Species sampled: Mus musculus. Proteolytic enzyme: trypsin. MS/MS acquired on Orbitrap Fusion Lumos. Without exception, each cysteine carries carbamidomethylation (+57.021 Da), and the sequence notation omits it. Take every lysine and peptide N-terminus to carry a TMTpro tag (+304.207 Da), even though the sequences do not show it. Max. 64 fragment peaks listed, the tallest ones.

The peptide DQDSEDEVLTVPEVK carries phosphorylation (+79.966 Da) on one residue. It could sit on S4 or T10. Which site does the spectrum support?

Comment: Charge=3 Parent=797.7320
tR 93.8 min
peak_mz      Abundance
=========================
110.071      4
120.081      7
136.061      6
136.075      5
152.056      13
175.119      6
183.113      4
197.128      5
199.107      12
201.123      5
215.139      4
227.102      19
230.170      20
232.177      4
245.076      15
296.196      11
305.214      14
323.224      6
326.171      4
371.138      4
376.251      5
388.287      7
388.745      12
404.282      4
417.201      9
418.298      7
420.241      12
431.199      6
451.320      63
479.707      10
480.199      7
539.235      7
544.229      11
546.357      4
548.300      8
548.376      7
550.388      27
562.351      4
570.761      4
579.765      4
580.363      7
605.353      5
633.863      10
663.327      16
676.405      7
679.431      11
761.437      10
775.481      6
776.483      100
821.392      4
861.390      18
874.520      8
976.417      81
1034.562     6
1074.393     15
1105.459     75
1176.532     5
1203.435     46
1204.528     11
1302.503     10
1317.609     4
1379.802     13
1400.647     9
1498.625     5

The signal assigned to b_6 at 1074.393, b_7 at 1203.435 and b_8 at 1302.503 is compatible with S4 and not with T10. Modified at S4: DQDS(ph)EDEVLTVPEVK.

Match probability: 99%
Fragment annotation:
451.320,y_1
550.388,y_2
679.431,y_3
776.483,y_4
388.745,y_4²⁺
420.241,b_1
548.300,b_2
663.327,b_3
1074.393,b_6
1203.435,b_7
1302.503,b_8
861.390,b_5-H3PO4
976.417,b_6-H3PO4
1105.459,b_7-H3PO4
1204.528,b_8-H3PO4
1317.609,b_9-H3PO4
1498.625,b_10-H2O
183.113,internal TV-H2O
197.128,internal VP
199.107,internal PE-CO
201.123,internal TV
215.139,internal LT
227.102,internal PE
245.076,internal ED
326.171,internal VPE
305.214,tag ion